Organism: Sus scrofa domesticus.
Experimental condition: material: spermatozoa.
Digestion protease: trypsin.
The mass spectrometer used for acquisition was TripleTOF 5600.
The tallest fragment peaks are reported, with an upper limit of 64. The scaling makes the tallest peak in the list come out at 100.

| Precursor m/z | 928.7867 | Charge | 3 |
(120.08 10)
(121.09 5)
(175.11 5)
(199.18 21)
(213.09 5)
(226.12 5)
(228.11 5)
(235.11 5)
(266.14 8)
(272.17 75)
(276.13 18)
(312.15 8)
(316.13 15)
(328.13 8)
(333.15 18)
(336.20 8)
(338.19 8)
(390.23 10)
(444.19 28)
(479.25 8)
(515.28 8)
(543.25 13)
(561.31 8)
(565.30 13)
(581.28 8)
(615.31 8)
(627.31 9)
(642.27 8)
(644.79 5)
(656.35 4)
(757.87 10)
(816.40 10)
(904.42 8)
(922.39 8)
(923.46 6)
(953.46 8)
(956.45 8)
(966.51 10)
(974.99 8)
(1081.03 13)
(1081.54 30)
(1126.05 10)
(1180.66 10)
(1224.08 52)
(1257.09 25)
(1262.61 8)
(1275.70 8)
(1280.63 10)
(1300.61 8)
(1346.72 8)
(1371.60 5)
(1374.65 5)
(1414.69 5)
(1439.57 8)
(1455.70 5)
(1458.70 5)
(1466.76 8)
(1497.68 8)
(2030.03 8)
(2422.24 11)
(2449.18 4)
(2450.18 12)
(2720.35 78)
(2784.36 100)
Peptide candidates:
1) (pyro)-QGFQVPDVPRVPETM(ox)FSSRPEEPR: 0.90
PTMs: cyclisation to pyroglutamate on the N-terminus and oxidation on M15; Calculated mass: 2783.3337 Da; Bond coverage: 7 of 23; Neutral mass: 2783.338 Da
Matched peaks:
272.17 → y2
627.31 → y5
479.25 → y8++
2030.03 → y17
316.13 → b3
444.19 → b4
543.25 → b5
1257.09 → b22++
1414.69 → b13-H2O
2449.18 → b22-CH4SO
120.08 → immonium F
2450.18 → b22-CH4SO isotope